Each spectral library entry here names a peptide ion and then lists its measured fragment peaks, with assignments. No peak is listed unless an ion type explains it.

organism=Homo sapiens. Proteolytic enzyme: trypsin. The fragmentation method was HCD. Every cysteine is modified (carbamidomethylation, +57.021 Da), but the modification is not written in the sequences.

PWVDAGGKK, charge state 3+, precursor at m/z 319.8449
129.066, 4 [AG internal];
129.103, 76 [y1-H2O];
130.087, 9 [y1-NH3];
147.113, 16 [y1];
159.092, 42 [Imm-W];
166.619, 6 [y3++];
186.125, 24 [GK internal];
187.109, 5 [VD-CO internal];
195.130, 27 [y4++];
215.105, 6 [VD internal];
230.649, 48 [y5++];
243.146, 12 [GGK internal];
256.145, 45 [a2];
257.199, 3 [y2-H2O];
258.161, 33 [WV-CO internal];
275.209, 8 [y2];
284.141, 78 [b2];
286.158, 7 [WV internal];
313.840, 6 [p-H2O+++];
332.231, 24 [y3];
337.697, 6 [y7++];
371.243, 4 [y4-H2O];
372.225, 4 [y4-NH3];
383.210, 28 [b3];
389.252, 100 [y4];
401.183, 13 [WVD internal];
422.224, 15 [y8-NH3++];
430.737, 6 [y8++];
460.290, 37 [y5];
498.237, 83 [b4];
541.281, 4 [a5];
557.305, 8 [y6-H2O];
569.276, 5 [b5];
575.318, 66 [y6];
656.374, 4 [y7-H2O];
674.386, 25 [y7]
Probability correct: 99%

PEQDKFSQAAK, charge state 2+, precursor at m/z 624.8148
129.103, 24 [y1-H2O];
130.087, 19 [y1-NH3];
147.114, 20 [y1];
199.108, 100 [a2];
218.150, 30 [y2];
227.102, 80 [b2];
355.161, 30 [b3];
470.189, 30 [b4];
502.762, 89 [y9-H2O++];
504.278, 35 [y5];
511.766, 32 [y9++];
567.289, 61 [y10-H2O++];
567.789, 62 [y10-H2O++ isotope];
576.289, 66 [y10++];
615.808, 19 [p-H2O++];
616.305, 39 [p-NH3++];
651.351, 34 [y6];
779.443, 60 [y7];
894.474, 72 [y8];
1022.534, 69 [y9]
Probability correct: 99%